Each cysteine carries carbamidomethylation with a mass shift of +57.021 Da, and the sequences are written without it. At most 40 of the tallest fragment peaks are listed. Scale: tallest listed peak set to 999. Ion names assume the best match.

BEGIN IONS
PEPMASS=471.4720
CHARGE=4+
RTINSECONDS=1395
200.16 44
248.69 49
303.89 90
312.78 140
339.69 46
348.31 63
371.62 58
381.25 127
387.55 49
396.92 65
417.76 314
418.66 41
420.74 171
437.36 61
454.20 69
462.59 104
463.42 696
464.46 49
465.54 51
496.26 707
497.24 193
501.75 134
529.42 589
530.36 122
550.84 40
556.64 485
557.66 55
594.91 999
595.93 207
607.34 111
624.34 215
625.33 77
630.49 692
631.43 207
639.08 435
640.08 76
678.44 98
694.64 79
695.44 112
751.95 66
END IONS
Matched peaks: b10++ at 594.91; y4 at 496.26; b12+++ at 463.42; b11++ at 630.49; b9++ at 529.42; y5 at 624.34; y4 13C at 497.24; b11+++ at 420.74; y5++ at 312.78; b13+++ at 501.75; y3 at 381.25; y6 at 695.44; y5-NH3 at 607.34; y5 13C at 625.33; b13++ at 751.95; y6++ at 348.31; y4++ at 248.69; y2-H2O at 200.16
Best hit: LKADEEHYAMAQDYAK
P(correct): 99%
Lower-ranked matches: n/a
Mods: none; Precursor mass error: +1.2 ppm; Share of listed intensity explained: 65%; Bond coverage: 5 of 15; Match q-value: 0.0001; Measured neutral mass: 1881.859 Da; Order not shown by the fragments: L1-A9, Y14-K16

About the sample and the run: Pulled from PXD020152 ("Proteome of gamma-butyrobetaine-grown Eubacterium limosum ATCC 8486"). Biological source: Eubacterium limosum. Sample conditions: strain: ATCC 8486; genome: CP019962.1; material: cells; treatment: gamma-butyrobetaine as growth substrate; dose: 50 mM; medium: defined anaerobic low salt medium. Enzyme used for proteolysis: trypsin. Instrument for these spectra: Orbitrap Fusion. MS2 resolution: low (0.5 m/z tolerance).